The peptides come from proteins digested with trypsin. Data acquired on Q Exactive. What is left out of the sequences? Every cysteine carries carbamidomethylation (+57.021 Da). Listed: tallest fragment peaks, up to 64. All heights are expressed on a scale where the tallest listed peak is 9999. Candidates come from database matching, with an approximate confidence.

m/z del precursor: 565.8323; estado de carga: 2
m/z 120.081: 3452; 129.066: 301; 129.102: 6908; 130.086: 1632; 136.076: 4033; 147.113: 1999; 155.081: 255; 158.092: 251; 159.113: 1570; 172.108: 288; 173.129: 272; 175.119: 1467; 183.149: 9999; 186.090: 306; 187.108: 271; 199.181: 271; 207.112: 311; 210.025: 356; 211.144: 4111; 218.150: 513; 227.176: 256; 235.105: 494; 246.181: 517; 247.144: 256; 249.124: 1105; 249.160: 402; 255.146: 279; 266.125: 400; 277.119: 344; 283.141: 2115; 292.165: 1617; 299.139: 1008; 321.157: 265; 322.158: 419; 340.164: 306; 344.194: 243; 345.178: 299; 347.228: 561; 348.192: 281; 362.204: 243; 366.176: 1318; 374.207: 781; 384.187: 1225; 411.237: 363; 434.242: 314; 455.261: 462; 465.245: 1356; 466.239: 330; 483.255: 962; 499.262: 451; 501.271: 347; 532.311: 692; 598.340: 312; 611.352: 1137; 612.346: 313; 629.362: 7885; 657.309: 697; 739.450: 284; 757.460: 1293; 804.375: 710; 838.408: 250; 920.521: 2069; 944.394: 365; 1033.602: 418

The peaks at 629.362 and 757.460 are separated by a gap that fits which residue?
gap=128.098; residue=lysine (K); residue mass=128.095

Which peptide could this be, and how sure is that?
PIYKPGQTVK (confidence 0.99)

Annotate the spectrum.
y1 (147.113), y2 (246.181), y3 (347.228), y5 (532.311), y6 (629.362), y7 (757.460), y8 (920.521), y9 (1033.602), b2 (211.144), b3 (374.207), y1-H2O (129.102), y1-NH3 (130.086), y6-H2O (611.352), y7-H2O (739.450), b8-H2O++ (434.242), a2 (183.149), internal PG (155.081), internal PGQ (283.141), internal YK (292.165), internal PGQT (384.187), internal KPGQ (411.237), internal PGQTV (483.255), imm. Y (136.076)

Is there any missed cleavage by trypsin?
Zero missed sites.

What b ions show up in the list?
b2 and b3.

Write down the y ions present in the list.
y1, y2, y3, y5, y6, y7, y8 and y9.

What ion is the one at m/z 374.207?
The identity of the m/z 374.207 peak is b3: the first 3 residues (PIY), charge 1+.